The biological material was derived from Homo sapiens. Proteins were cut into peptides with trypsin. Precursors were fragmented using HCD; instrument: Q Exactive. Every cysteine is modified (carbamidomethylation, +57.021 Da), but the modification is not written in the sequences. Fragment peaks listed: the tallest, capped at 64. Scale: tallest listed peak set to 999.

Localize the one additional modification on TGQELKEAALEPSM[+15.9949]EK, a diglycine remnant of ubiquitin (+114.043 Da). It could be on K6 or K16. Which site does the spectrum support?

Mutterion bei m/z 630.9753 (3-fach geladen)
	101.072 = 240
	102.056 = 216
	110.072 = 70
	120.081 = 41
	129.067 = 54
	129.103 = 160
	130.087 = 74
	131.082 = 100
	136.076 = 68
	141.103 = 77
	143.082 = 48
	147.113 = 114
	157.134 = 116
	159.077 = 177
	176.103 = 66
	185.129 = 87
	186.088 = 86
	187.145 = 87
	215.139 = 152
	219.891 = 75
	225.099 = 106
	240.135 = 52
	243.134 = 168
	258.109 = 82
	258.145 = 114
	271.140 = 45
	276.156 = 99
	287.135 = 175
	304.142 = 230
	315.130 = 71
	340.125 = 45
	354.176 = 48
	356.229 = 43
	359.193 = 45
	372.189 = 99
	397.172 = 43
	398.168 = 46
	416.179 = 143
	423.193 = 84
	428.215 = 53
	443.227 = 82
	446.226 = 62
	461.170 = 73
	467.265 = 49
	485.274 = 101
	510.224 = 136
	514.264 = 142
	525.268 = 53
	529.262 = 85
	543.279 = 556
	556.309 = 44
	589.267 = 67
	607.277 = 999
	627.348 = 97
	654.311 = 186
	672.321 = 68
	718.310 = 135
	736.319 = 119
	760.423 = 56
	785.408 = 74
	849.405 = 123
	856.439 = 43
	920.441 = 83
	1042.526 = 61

Site assignment: K6 (TGQELK[+114.0429]EAALEPSM[+15.9949]EK). Modification at K6 explains y5^2+ at 304.142, y4 at 510.224 and y5 at 607.277; modification at K16 does not.

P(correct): 99%
Labelled peaks: 147.113 = y1 +K; 276.156 = y2 +E; 423.193 = y3 +M[+15.9949]; 510.224 = y4 +S; 607.277 = y5 +P; 304.142 = y5^2+; 736.319 = y6 +E; 849.405 = y7 +L; 920.441 = y8 +A; 159.077 = b2 +TG; 287.135 = b3 +Q; 416.179 = b4 +E; 529.262 = b5 +L; 1042.526 = b9; 129.103 = y1-H2O; 130.087 = y1-NH3; 258.145 = y2-H2O; 359.193 = y3-CH4SO; 446.226 = y4-CH4SO; 543.279 = y5-CH4SO; 589.267 = y5-H2O; 672.321 = y6-CH4SO; 718.310 = y6-H2O; 785.408 = y7-CH4SO; 856.439 = y8-CH4SO; 398.168 = b4-H2O; 131.082 = a2; 143.082 = internal-AA; 157.134 = internal-AL-CO; 185.129 = internal-AL; 186.088 = internal-GQ; 215.139 = internal-EL-CO; 243.134 = internal-EL; 258.109 = internal-QE; 315.130 = internal-GQE; 354.176 = internal-K[+114.0429]E-H2O; 356.229 = internal-LK[+114.0429]; 372.189 = internal-K[+114.0429]E; 428.215 = internal-GQEL; 443.227 = internal-K[+114.0429]EA; 461.170 = internal-EPSM[+15.9949]; 467.265 = internal-ELK[+114.0429]-H2O; 485.274 = internal-ELK[+114.0429]; 514.264 = internal-K[+114.0429]EAA; 556.309 = internal-LK[+114.0429]EA; 101.072 = imm. Q; 102.056 = imm. E